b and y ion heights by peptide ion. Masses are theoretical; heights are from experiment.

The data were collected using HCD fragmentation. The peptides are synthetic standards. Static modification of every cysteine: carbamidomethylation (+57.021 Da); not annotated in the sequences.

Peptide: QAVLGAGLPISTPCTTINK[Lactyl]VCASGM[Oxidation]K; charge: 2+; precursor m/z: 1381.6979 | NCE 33
    '200.103' '34' [b2]
    '299.171' '100' [b3]
    '412.255' '32' [b4]
    '509.239' '14' [y5]
    '597.336' '33' [b7]
    '710.420' '19' [b8]

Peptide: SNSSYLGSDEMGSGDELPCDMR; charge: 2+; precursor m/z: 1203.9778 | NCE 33
    '175.119' '27' [y1]
    '202.082' '15' [b2]
    '306.159' '70' [y2]
    '421.186' '5' [y3]
    '678.270' '100' [y5]
    '791.354' '14' [y6]
    '920.396' '25' [y7]
    '1092.445' '18' [y9]
    '1179.477' '11' [y10]
    '1236.498' '35' [y11]
    '1367.539' '12' [y12]
    '1496.581' '10' [y13]
    '1698.640' '7' [y15]
    '1755.662' '23' [y16]

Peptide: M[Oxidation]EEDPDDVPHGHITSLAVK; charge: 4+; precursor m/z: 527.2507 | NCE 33
    '147.113' '83' [y1]
    '246.181' '26' [y2]
    '277.085' '29' [b2]
    '317.218' '17' [y3]
    '387.224' '32' [y11^3]
    '406.128' '22' [b3]
    '430.302' '8' [y4]
    '463.277' '8' [y9^2]
    '517.334' '28' [y5]
    '521.155' '67' [b4]
    '529.283' '46' [y15^3]
    '531.806' '53' [y10^2]
    '580.333' '100' [y11^2]
    '618.208' '8' [b5]
    '618.382' '52' [y6]
    '629.867' '10' [y12^2]
    '687.380' '11' [y13^2]
    '688.265' '14' [b12^2]
    '731.466' '19' [y7]
    '733.234' '5' [b6]
    '744.894' '18' [y14^2]
    '793.420' '11' [y15^2]
    '848.261' '33' [b7]
    '850.934' '5' [y16^2]
    '868.525' '10' [y8]
    '925.547' '46' [y9]
    '1062.605' '5' [y10]
    '1159.658' '11' [y11]

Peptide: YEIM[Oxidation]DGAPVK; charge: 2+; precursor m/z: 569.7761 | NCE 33
    '147.113' '37' [y1]
    '246.181' '11' [y2]
    '293.113' '76' [b2]
    '343.234' '100' [y3]
    '367.181' '4' [y7^2]
    '406.197' '5' [b3]
    '414.271' '11' [y4]
    '423.723' '14' [y8^2]
    '471.293' '32' [y5]
    '586.320' '43' [y6]
    '733.355' '53' [y7]
    '796.318' '5' [b7]
    '846.439' '51' [y8]
    '975.482' '13' [y9]